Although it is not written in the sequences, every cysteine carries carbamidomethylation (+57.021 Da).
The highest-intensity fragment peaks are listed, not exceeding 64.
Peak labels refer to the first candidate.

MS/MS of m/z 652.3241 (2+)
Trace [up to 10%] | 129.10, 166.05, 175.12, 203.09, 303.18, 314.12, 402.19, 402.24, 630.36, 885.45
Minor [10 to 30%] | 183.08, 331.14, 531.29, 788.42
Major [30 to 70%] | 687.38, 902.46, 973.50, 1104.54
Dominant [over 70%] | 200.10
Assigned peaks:
175.12,y1 +R
303.18,y2 +Q
402.24,y3 +V
531.29,y4 +E
630.36,y5 +V
687.38,y6 +G
788.42,y7 +T
902.46,y8 +N
973.50,y9 +A
1104.54,y10 +M
200.10,b2 +AQ
331.14,b3 +M
885.45,y8-NH3
183.08,b2-NH3
314.12,b3-NH3
203.09,int(MA)
Best candidate: AQMANTGVEVQR
Reliability: 99%
Precursor error: -1.1 ppm | Explained intensity: 98% | Cleavages seen: 10 of 11 | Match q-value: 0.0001 | Organism: Pseudomonas putida | Neutral mass: 1302.634 Da | Residues the ladder does not order: A1-Q2

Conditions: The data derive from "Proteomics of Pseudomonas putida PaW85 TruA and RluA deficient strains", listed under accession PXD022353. Sample origin: Pseudomonas putida KT2440. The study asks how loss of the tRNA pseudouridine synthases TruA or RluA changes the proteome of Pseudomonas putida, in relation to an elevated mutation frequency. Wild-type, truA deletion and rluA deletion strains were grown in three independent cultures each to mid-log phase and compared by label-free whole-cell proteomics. Cells grown in M9 glucose + casamino acids to mid-log (OD580 ~1.0); whole-cell proteome trypsin digested; label-free LC-MS/MS on Agilent 1200 nanoLC with LTQ Orbitrap XL; MaxQuant/Perseus quantification. Experimental condition: strain: PaW85 (KT2440 isogenic); material: whole cells; genotype: truA deletion; medium: M9 glucose + casamino acids; time: mid-log phase. Proteolysis: trypsin. Spectra were acquired on LTQ Orbitrap XL.